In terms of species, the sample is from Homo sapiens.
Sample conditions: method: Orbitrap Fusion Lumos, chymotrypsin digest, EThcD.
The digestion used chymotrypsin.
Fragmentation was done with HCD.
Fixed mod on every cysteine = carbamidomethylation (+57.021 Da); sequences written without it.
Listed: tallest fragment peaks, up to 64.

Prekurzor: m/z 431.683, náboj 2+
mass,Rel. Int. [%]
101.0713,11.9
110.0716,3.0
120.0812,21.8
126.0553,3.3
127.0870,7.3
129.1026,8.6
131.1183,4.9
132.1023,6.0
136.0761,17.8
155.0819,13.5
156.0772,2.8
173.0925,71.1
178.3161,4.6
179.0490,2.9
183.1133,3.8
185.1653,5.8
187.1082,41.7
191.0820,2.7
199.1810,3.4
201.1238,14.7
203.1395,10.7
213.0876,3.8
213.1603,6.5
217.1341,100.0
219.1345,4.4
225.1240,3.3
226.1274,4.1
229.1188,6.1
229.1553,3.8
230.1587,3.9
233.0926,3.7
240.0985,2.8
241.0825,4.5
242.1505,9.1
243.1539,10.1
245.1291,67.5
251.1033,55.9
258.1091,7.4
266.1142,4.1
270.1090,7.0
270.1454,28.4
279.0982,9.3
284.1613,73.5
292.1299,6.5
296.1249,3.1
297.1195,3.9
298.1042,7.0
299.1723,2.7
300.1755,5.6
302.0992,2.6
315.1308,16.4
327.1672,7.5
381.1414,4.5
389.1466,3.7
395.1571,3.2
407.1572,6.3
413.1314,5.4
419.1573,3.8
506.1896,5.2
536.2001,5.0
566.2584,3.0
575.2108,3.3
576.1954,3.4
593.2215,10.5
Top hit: DYQEGPPG 99%
Mods: none | Calculated monoisotopic mass: 861.3505 Da | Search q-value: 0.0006 | Protein: Inter-alpha-trypsin inhibitor heavy chain H4 (ITIH4, Q14624) | Observed mass: 861.351 Da | Residues whose order the peaks leave open: D1-Y2, P7-G8
Marked peaks:
* 101.07 = imm. Q
* 136.08 = imm. Y
* 155.08 = y2-H2O
* 173.09 = y2
* 251.10 = a2
* 270.15 = y3
* 279.10 = b2
* 297.12 = int. QEG-H2O
* 315.13 = int. QEG
* 327.17 = y4
* 389.15 = b3-H2O
* 407.16 = b3
* 536.20 = b4
* 566.26 = y6-H2O
* 575.21 = b5-H2O
* 576.20 = b5-NH3
* 593.22 = b5